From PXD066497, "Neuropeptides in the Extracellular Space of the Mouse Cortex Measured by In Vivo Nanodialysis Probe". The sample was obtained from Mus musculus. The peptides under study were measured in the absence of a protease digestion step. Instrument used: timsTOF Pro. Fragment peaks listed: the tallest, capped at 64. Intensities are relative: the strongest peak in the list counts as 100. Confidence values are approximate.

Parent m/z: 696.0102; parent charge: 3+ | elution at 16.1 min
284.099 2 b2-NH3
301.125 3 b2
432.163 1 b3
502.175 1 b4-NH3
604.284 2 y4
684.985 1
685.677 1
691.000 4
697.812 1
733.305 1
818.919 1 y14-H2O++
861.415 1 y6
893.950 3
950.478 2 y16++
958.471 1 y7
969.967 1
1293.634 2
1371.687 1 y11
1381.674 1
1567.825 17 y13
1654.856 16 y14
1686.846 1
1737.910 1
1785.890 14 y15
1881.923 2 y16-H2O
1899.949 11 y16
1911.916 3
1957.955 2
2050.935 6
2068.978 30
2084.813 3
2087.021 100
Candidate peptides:
1. WNMSPVGRVTPKEWRDQ, 99%
Mass error: -6.1 ppm
Explained intensity: 32%
Bond coverage: 8 of 16
Protein match: Cytochrome c oxidase subunit 7B, mitochondrial (Cox7b, P56393)